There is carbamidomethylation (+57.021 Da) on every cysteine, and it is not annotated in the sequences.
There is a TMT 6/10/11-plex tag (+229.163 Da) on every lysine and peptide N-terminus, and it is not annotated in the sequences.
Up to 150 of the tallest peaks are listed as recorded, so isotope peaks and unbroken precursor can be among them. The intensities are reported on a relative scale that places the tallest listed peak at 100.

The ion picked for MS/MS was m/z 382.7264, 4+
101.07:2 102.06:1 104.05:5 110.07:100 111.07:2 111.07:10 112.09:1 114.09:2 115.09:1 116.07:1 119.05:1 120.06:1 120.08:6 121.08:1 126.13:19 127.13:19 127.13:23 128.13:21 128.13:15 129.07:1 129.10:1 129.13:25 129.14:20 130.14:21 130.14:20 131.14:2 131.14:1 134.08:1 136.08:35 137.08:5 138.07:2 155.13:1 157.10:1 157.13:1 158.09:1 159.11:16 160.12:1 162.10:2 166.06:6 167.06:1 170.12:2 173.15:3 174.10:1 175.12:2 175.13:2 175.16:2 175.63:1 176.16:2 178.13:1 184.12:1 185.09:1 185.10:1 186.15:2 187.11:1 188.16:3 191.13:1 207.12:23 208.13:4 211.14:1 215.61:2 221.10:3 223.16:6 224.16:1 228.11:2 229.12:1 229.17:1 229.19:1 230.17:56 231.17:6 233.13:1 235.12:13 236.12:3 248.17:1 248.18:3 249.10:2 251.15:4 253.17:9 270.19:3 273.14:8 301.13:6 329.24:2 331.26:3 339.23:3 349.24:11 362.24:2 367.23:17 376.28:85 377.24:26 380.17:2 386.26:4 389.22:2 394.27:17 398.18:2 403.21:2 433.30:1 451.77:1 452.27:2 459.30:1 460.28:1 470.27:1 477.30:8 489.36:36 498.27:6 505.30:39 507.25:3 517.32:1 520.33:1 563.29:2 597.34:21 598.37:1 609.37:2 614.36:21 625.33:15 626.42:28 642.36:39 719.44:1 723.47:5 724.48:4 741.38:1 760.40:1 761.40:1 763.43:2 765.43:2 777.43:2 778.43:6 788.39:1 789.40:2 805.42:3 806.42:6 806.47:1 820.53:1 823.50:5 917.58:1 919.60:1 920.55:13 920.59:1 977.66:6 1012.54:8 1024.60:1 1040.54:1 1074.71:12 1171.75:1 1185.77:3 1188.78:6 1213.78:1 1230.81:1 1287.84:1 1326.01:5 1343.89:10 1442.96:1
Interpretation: FQHYPHIK
Conf.: 0.99
Other contenders: none found
Modified residues: only the fixed ones
Explained intensity: 73%
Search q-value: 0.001
Protein match: DDB1- and CUL4-associated factor 13 (DCAF13, Q9NV06)
Position in protein: 381-388
Protein's organism: Homo sapiens
Neutral mass: 1526.876 Da
Labelled peaks: 110.07 is immonium H, 376.28 is y1, 230.17 is cleaved tag, 642.36 is b3, 505.30 is b2, 489.36 is y2, 136.08 is immonium Y, 626.42 is y3, 377.24 is b1, 129.13 is reporter, 207.12 is int PH-CO, 127.13 is reporter, 614.36 is a3, 128.13 is reporter, 130.14 is reporter, 130.14 is reporter, 129.14 is reporter, 126.13 is reporter, 127.13 is reporter, 128.13 is reporter, 625.33 is b3-NH3, 235.12 is int PH, 349.24 is a1, 111.07 is immonium H 13C, 273.14 is int HY-CO, 477.30 is a2, 120.08 is immonium F, 231.17 is cleaved tag 13C, 223.16 is int HI-CO, 301.13 is int HY, 723.47 is y4, 137.08 is immonium Y 13C, 208.13 is int PH-CO 13C, 724.48 is y4 13C, 251.15 is int HI, 805.42 is b4, 236.12 is int PH 13C, 362.24 is y4++, 101.07 is immonium Q, 403.21 is b4++, 398.18 is int HYP, 777.43 is a4, 131.14 is reporter, 224.16 is int HI-CO 13C, 788.39 is b4-NH3, 131.14 is reporter, 121.08 is immonium F 13C

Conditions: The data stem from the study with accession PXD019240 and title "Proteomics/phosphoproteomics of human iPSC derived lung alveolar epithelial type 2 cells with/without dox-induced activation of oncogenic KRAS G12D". Taxonomy: Homo sapiens. Recorded for this sample: strain: iPSC line with NKX2-1 GFP and SFTPC tdTomato reporters; material: iPSC-derived alveolar epithelial type 2 cells; genotype: doxycycline-inducible KRAS G12D in AAVS1; extract: whole proteome; tmt mix: doxycycline vs vehicle. Proteins were digested with trypsin. Measurements were performed with Q Exactive HF-X as the instrument. Peaks come from MaxQuant's processed lists, in which most multiply charged fragments are given as 1+.